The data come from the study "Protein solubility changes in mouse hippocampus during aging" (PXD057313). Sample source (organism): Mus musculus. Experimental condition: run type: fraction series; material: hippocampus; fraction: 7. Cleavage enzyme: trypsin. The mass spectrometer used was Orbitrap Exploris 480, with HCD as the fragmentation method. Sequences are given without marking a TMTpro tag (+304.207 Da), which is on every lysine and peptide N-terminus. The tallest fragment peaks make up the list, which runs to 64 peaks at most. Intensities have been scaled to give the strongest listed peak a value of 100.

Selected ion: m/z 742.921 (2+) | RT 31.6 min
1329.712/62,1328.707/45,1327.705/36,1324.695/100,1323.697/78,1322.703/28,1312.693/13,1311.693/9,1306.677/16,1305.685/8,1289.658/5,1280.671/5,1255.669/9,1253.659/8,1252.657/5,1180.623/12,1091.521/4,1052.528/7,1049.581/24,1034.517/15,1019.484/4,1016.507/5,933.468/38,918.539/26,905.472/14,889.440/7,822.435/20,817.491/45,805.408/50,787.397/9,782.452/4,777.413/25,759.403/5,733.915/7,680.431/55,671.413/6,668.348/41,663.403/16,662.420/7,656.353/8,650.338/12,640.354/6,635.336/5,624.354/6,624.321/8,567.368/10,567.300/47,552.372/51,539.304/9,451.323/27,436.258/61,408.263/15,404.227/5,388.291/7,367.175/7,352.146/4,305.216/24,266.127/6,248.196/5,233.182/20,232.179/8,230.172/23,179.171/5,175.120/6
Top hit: MMTHQTK
Estimated confidence: firm
PTMs: only the fixed ones
Molecular formula: C51[13C]14H111N13[15N]4O17S2
Calculated monoisotopic mass: 1483.8136 Da
Matched intensity: 51%
Cleavages seen: 6 of 6
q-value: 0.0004
Precursor neutral mass: 1483.827 Da
Identified fragments:
266.127,internal-HQ
305.216,tag ion
367.175,internal-THQ
408.263,a1
436.258,b1
451.323,y1
539.304,a2
552.372,y2
567.300,b2
640.354,a3
650.338,b3-H2O
662.420,y3-H2O
663.403,y3-NH3
668.348,b3
680.431,y3
733.915,precursor-H2O²⁺
777.413,a4
787.397,b4-H2O
805.408,b4
817.491,y4
905.472,a5
918.539,y5
933.468,b5
1016.507,b6-H2O
1034.517,b6
1049.581,y6